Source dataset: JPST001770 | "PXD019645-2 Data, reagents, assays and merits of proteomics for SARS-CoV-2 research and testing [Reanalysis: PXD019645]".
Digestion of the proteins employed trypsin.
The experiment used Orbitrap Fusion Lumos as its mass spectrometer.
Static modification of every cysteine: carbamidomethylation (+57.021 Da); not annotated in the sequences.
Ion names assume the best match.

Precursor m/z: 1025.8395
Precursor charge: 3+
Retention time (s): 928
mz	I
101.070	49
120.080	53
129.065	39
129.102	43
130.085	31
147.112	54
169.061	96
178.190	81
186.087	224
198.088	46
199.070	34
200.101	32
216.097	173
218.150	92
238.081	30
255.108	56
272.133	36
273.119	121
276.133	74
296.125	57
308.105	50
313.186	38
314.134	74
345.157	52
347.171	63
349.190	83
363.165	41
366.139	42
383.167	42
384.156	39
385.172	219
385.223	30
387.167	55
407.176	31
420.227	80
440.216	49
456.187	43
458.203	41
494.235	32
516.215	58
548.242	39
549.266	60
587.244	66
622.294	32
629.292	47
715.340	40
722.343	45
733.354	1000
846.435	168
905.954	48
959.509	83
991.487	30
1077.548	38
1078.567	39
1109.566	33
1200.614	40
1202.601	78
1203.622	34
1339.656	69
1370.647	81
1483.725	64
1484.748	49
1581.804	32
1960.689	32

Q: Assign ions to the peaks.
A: {"y1 +K": 147.11, "y2 +A": 218.15, "y3 +M": 349.19, "y4 +A": 420.23, "y5 +E": 549.27, "y7 +PS": 733.35, "y8 +I": 846.44, "y9 +I": 959.51, "y11 +NE": 1202.60, "y12 +H": 1339.66, "y21(2+)": 1200.61, "b2 +GQ": 186.09, "b3 +S": 273.12, "b5 +QF": 548.24, "y1-H2O": 129.10, "y1-NH3": 130.09, "y7-H2O": 715.34, "b2-NH3": 169.06, "b3-H2O": 255.11, "b4-H2O": 383.17, "b4-NH3": 384.16, "int QS-H2O": 198.09, "int QA": 200.10, "int QS": 216.10, "int QF": 276.13, "int PSE-H2O": 296.13, "int CF": 308.11, "int QAL": 313.19, "int PSE": 314.13, "int ALC": 345.16, "int FQA": 347.17, "int SQF": 363.17, "int PSEA": 385.17, "int CFV": 407.18, "int HNEI": 494.24, "int PSEAMA": 587.24, "immonium Q": 101.07, "immonium F": 120.08}

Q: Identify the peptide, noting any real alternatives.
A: GQSQFQALCFVTQLQHNEIIPSEAMAK - 99%

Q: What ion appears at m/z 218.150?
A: The peak at m/z 218.150 comes from y2, that is, the last 2 residues (AK), charge 1+.

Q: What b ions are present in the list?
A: b2, b3 and b5.